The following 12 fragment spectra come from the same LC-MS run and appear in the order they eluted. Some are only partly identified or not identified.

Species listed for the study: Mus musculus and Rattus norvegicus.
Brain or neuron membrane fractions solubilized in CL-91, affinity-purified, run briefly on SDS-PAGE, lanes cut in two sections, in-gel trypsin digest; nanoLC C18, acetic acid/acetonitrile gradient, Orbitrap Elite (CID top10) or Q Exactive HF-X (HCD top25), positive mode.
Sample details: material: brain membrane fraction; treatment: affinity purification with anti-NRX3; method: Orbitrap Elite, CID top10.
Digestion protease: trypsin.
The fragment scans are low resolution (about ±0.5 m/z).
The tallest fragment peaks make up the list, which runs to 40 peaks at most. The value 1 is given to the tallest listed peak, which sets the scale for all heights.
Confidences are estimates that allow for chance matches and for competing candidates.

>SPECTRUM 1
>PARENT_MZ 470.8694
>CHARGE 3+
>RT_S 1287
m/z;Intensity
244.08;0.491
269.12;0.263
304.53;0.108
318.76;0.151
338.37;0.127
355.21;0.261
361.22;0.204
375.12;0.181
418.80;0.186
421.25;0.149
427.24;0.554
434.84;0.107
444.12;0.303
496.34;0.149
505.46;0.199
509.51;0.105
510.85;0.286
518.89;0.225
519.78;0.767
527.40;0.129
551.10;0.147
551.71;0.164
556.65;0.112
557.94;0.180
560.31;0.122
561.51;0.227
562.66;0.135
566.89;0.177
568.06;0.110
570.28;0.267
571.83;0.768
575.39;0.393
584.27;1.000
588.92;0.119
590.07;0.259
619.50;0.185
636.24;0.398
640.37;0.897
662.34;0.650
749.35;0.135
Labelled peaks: y2 (244.08) | y5 (575.39) | y6 (662.34) | y10^2 (571.83) | y11^2 (640.37) | y11^3 (427.24) | b2 (269.12) | b5 (636.24) | b5^2 (318.76) | b6 (749.35) | b6^2 (375.12) | b7^2 (418.80) | b9^2 (519.78) | b10^2 (584.27) | y3-18 (355.21) | b9-18^2 (510.85)
Likeliest peptide: MHDS(fo)HLSSDEPK, probability 0.85
Bonds covered: 7 of 11
Protein: Excitatory amino acid transporter 2 (Slc1a2, P43006)
Measured neutral mass: 1409.586 Da

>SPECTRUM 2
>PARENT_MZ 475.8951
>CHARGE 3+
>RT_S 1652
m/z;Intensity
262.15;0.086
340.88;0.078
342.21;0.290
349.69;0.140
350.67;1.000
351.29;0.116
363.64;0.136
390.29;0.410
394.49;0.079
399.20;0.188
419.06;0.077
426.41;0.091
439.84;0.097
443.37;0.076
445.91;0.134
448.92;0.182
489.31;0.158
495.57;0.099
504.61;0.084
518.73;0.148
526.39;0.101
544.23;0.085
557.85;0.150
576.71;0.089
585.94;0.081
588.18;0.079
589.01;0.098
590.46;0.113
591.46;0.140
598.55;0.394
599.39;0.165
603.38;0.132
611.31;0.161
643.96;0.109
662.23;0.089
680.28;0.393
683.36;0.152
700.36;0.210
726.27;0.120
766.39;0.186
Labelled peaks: y2 (262.15) | y3 (390.29) | y4 (489.31) | y5 (603.38) | y6 (700.36) | y6^2 (350.67) | b6 (611.31) | b7 (726.27) | b7^2 (363.64) | b10^2 (518.73) | y6-17 (683.36)
Likeliest peptide: SHTGDLS(fo)PNVQSR, probability 0.30; or S(fo)HTGDLSPNVQSR, probability 0.25; or (fo)-SHTGDLSPNVQSR, probability 0.15; or SHT(fo)GDLSPNVQSR, probability 0.15
Measured neutral mass: 1424.663 Da

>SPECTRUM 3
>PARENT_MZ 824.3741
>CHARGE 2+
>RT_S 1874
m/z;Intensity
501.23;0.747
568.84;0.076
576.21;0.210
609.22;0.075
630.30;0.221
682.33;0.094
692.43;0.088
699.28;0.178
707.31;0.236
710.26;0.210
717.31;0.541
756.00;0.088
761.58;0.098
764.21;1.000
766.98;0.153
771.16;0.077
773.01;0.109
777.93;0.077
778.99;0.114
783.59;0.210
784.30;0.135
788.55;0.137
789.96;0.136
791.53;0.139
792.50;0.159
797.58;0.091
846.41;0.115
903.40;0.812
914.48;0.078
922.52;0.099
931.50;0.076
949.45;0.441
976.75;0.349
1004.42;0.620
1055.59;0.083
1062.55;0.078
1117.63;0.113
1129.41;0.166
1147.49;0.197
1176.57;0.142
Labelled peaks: y4 (501.23) | y5 (630.30) | y6 (717.31) | y7 (846.41) | y8 (903.40) | y9 (1004.42) | y10 (1117.63) | b9 (931.50) | b11 (1147.49) | y6-18 (699.28) | b8-18 (784.30) | b9-17 (914.48) | b11-18 (1129.41)
Likeliest peptide: VDNSS(fo)LTGESEPQTR, probability 0.35; or VDNS(fo)SLTGESEPQTR, probability 0.30; or (fo)-VDNSSLTGESEPQTR, probability 0.25
Measured neutral mass: 1646.734 Da

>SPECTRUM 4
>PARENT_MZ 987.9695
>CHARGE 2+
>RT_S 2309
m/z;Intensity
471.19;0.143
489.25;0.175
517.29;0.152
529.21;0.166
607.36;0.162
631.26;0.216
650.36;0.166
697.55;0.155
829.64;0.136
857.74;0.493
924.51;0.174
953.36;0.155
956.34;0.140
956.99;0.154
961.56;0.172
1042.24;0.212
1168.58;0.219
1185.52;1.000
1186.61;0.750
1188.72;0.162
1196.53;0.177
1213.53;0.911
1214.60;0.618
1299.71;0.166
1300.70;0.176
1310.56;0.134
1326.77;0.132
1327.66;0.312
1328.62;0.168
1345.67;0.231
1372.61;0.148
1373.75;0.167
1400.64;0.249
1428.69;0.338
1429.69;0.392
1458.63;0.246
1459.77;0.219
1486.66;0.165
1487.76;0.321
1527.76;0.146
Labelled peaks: y5 (517.29) | y11 (1213.53) | y11^2 (607.36) | y12 (1327.66) | y13 (1428.69) | y14 (1527.76) | y16^2 (857.74) | b13 (1458.63) | y11-17 (1196.53) | y12-17 (1310.56) | b5-18 (529.21) | y6 or b6-17 (631.26) | y11+i (1214.60) | y12+i (1328.62) | b13+i (1459.77)
Likeliest peptide: FNSVVTNPQGHYNPS(fo)TGK, probability 0.20; or FNSVVTNPQGHYNPST(fo)GK, probability 0.10
Measured neutral mass: 1973.924 Da

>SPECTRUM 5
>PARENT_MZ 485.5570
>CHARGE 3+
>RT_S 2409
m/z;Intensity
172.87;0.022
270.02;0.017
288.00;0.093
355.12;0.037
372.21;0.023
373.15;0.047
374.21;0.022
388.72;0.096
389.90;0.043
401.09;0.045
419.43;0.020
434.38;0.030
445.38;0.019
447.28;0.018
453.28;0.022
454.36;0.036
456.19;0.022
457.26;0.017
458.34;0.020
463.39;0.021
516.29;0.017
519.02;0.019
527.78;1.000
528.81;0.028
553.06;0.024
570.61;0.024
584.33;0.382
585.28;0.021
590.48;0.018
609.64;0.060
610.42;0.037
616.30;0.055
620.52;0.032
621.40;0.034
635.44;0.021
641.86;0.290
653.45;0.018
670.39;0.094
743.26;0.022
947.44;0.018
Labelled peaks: y5 (616.30) | y6^2 (388.72) | y8^2 (527.78) | y9^2 (584.33) | y10^2 (641.86) | y11^2 (670.39) | b2 (172.87) | b3 (288.00) | b4 (401.09) | a4 (373.15)
Likeliest peptide: N(deam)GDIDYC(cam)ELKAR, probability 0.99
Bonds covered: 6 of 11
Measured neutral mass: 1453.649 Da

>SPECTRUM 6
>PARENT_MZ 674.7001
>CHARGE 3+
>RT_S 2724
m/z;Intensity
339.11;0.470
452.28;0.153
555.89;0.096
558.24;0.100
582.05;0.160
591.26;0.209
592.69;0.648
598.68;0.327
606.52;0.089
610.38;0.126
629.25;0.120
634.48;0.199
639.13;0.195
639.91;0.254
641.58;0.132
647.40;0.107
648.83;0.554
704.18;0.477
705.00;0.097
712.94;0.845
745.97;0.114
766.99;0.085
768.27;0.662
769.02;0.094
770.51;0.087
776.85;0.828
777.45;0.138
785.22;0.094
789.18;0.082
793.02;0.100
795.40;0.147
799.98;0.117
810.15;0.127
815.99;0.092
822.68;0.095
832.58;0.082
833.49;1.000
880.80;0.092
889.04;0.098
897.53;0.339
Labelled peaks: y6 (558.24) | y12^2 (591.26) | y13^2 (648.83) | y14^2 (712.94) | y15^2 (776.85) | y16^2 (833.49) | y17^2 (897.53) | y17^3 (598.68) | b15^2 (810.15) | b3-18 (339.11) | b4-18 (452.28) | b11-18^2 (610.38)
Likeliest peptide: EVQLQQS(fo)GPELVKPGASVK, probability 0.80
Measured neutral mass: 2021.078 Da

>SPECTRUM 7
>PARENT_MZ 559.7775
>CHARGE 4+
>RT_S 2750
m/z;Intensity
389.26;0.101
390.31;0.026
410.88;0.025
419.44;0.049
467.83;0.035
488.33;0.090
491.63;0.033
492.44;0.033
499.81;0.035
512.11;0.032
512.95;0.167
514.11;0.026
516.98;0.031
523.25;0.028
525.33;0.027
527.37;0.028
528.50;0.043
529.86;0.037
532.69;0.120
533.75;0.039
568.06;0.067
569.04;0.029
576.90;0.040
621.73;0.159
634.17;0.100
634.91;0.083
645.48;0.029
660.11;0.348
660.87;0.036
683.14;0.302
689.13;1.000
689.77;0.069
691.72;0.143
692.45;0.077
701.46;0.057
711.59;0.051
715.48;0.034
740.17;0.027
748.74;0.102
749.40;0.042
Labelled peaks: y3 (389.26) | y4 (488.33) | y6 (701.46) | y10^2 (634.17) | y11^2 (691.72) | y12^2 (748.74) | y15^3 (621.73) | y16^3 (660.11) | y17^3 (689.13) | y8^2 or b13^3 (512.95) | y3+i (390.31)
Likeliest peptide: GNSDRPLNDN(deam)QWHNVVITR, probability 0.65; or GNSDRPLN(deam)DNQWHNVVITR, probability 0.15; or GNSDRPLNDNQ(deam)WHNVVITR, probability 0.10
Measured neutral mass: 2235.081 Da

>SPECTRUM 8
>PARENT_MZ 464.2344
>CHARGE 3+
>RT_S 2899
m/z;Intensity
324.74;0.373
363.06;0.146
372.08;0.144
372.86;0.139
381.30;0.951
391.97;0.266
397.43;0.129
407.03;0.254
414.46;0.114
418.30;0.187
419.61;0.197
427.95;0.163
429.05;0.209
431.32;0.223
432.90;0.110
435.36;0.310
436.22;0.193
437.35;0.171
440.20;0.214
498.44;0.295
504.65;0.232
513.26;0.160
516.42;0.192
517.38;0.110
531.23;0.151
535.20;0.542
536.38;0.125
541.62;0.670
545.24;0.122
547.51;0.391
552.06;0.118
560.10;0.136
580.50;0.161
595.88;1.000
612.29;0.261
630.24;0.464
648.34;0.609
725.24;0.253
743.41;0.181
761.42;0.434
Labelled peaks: y4 (535.20) | y5 (648.34) | y5^2 (324.74) | y6 (761.42) | y6^2 (381.30) | y11^2 (595.88) | b6 (531.23) | b7 (630.24) | b7-18 (612.29) | b8 or y6-18 (743.41) | y4+i (536.38)
Likeliest peptide: EAASN(deam)GVLIQMEK, probability 0.90
Bonds covered: 5 of 12
Measured neutral mass: 1389.681 Da

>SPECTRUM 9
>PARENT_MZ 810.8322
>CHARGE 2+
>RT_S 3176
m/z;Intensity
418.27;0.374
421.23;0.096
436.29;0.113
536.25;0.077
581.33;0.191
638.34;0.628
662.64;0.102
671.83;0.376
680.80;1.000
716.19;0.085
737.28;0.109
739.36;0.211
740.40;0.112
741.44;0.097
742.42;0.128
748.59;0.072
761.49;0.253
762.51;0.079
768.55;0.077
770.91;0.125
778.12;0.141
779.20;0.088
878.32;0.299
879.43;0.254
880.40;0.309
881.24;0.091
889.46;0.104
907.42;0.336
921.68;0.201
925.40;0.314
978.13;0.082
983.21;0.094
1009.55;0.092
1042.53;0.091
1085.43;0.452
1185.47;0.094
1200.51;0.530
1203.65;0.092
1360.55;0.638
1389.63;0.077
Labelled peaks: y3 (418.27) | y4 (581.33) | y5 (638.34) | y6 (739.36) | y8 (925.40) | y9 (1085.43) | y10 (1200.51) | y11 (1360.55) | y11^2 (680.80) | y12^2 (737.28) | b3 (421.23) | b4 (536.25) | b11 (1389.63) | y11-18^2 (671.83) | b10-18 (1185.47) | y6+i (740.40)
Likeliest peptide: FIC(cam)DC(cam)T(fo)GTGYWGR, probability 0.85
Bonds covered: 10 of 12
Measured neutral mass: 1619.650 Da

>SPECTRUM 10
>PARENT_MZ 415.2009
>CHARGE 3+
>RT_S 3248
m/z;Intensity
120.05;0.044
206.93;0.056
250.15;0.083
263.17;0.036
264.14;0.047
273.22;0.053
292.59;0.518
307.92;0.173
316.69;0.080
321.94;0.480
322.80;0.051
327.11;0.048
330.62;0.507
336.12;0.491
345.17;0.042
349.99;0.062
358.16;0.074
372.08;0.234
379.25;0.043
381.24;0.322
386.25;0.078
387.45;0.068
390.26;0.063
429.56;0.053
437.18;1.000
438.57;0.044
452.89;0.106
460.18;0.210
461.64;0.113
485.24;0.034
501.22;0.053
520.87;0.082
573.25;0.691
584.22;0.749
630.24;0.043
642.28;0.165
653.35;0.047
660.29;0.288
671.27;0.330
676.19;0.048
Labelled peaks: y3 (437.18) | y4 (584.22) | y4^2 (292.59) | y5 (671.27) | y5^2 (336.12) | b3 (345.17) | b4 (460.18) | b5 (573.25) | b6 (660.29) | b6^2 (330.62) | b8^2 (461.64) | b6-18 (642.28) | b8-18^2 (452.89) | imm F (120.05)
Likeliest peptide: RMGS(fo)ISFDFR, probability 0.80; or (fo)-RMGSISFDFR, probability 0.05
Measured neutral mass: 1242.581 Da

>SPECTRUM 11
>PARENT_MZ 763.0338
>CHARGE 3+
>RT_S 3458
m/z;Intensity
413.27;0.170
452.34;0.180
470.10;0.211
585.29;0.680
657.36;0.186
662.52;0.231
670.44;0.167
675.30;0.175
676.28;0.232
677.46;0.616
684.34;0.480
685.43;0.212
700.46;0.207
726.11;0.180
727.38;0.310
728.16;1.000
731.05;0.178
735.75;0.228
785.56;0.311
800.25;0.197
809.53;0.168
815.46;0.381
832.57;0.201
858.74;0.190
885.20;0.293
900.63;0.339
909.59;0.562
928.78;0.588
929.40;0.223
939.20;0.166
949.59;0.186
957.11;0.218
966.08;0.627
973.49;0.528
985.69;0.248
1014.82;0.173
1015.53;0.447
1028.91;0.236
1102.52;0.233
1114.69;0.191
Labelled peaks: y3 (413.27) | y5 (585.29) | y6 (684.34) | y7 (815.46) | y9 (973.49) | y10 (1102.52) | y15^2 (809.53) | y17^2 (909.59) | y18^2 (966.08) | b6 (670.44) | b7 (785.56) | b9 (1015.53) | b10 (1114.69) | y18-18^2 (957.11) | b4-18 (452.34) | b13-18^2 (677.46) | b8 or y17-18^2 (900.63) | y6+i (685.43)
Likeliest peptide: S(fo)LKLTVDDDVAEGTMVGDHTR, probability 0.50; or (fo)-SLKLTVDDDVAEGTMVGDHTR, probability 0.35
Measured neutral mass: 2286.080 Da

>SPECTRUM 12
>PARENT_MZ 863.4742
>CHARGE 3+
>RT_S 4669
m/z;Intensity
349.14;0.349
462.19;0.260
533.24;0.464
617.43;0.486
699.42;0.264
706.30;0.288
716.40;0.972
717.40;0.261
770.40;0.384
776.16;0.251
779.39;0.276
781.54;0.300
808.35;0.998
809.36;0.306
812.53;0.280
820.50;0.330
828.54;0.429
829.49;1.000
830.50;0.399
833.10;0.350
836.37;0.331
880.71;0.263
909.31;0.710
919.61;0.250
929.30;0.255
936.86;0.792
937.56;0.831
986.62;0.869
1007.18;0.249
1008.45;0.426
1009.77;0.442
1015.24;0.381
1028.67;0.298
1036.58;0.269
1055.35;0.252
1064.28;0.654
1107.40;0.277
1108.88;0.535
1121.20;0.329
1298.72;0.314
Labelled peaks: y3 (349.14) | y4 (462.19) | y5 (533.24) | y8 (808.35) | y9 (909.31) | y10 (1008.45) | y17^2 (880.71) | y18^2 (936.86) | y19^2 (986.62) | y21^2 (1108.88) | b5 (617.43) | b6 (716.40) | b7 (829.49) | b17^2 (919.61) | b19^2 (1028.67) | b20^2 (1064.28) | b6-17 (699.42) | b7-17 (812.53) | b20-18^2 (1055.35) | b6+i (717.40) | y8+i (809.36) | b7+i (830.50)
Likeliest peptide: MLQMLVLPLIISS(fo)LVTGM(ox)AALDSK, probability 0.15; or MLQMLVLPLIIS(fo)SLVTGM(ox)AALDSK, probability 0.15
Measured neutral mass: 2587.401 Da